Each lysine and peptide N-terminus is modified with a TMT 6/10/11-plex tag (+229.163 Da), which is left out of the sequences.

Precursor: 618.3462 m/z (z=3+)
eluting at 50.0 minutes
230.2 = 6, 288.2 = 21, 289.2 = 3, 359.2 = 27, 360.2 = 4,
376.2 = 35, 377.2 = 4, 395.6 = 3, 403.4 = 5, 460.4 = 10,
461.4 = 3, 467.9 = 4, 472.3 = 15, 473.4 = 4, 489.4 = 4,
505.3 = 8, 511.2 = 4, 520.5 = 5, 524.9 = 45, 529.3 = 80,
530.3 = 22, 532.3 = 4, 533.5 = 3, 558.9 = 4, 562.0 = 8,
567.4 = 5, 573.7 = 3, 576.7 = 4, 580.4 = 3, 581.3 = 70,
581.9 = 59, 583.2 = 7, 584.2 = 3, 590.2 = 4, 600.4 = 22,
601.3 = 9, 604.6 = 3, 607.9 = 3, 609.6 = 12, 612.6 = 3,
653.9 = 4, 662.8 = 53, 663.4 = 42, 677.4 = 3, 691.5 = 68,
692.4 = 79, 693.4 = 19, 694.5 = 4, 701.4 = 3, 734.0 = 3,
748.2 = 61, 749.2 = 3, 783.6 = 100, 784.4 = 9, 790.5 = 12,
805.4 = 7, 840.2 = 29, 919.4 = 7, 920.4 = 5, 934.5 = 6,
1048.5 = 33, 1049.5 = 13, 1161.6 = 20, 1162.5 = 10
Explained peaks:
y2 +LR: 288.2
y3 +A: 359.2
y4 +L: 472.3
y5 +G: 529.3
y6 +Y: 692.4
y7 +L: 805.4
y7(2+): 403.4
y8 +E: 934.5
y8(2+): 467.9
y9(2+) +E: 532.3
b4: 677.4
b5 +L: 790.5
b6 +E: 919.4
b6(2+): 460.4
b7 +E: 1048.5
b7(2+): 524.9
b8 +L: 1161.6
b8(2+): 581.3
b9(2+) +Y: 662.8
b10(2+) +G: 691.5
b11(2+) +L: 748.2
b12(2+) +A: 783.6
b13(2+) +L: 840.2
b9-H2O(2+): 653.9
y3 iso1: 360.2
y5 iso1: 530.3
y6 iso1: 693.4
b6 iso1: 920.4
b7 iso1: 1049.5
b8 iso1: 1162.5
Potential peptides: {"WGFGLEELYGLALR": "99%"}
Mods: only the fixed ones | Theoretical neutral mass: 1852.0086 Da | Error: +4.4 ppm | Share of listed intensity explained: 74% | Cleavages seen: 10 of 13 | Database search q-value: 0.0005 | Source protein: Golgi resident protein GCP60 (ACBD3, Q9H3P7) | Position in protein: 79-92 | Organism: Homo sapiens | Precursor neutral mass: 1852.017 Da | Residues the ladder does not order: W1-G4

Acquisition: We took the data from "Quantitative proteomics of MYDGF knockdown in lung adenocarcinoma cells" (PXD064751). Organism: Homo sapiens. Enzyme: trypsin. MS instrument: Orbitrap Fusion Lumos | fragmentation: CID. The fragment scans are low resolution (about ±0.5 m/z).